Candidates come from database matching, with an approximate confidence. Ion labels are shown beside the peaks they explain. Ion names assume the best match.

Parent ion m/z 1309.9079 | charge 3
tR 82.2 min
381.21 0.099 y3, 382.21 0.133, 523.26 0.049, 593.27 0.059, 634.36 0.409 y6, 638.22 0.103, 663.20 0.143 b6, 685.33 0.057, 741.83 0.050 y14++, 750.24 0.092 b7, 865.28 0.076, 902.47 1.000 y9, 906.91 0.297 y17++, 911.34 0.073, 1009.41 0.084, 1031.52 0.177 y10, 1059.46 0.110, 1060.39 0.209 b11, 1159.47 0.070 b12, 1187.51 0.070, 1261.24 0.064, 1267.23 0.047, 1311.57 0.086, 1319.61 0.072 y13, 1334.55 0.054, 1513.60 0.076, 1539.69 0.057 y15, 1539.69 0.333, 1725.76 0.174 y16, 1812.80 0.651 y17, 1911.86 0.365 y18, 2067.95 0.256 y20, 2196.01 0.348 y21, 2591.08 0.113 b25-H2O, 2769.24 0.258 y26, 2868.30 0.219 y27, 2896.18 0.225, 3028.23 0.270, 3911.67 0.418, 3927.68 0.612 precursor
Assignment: DSC[+57.0215]QGDSGGPVVC[+57.0215]NGELQGVVSWGYGC[+57.0215]AEPGNPGVYAK - 90%
PTMs: carbamidomethylation on C3, carbamidomethylation on C13 and carbamidomethylation on C27 | Chemical formula: C165H247N47O59S3 | Calculated mass: 3926.6934 Da | Mass error: +2.1 ppm | Cleavages seen: 16 of 37

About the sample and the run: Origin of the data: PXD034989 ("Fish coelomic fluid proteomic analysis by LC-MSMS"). Protease used: trypsin. What were the spectra measured on? timsTOF Pro.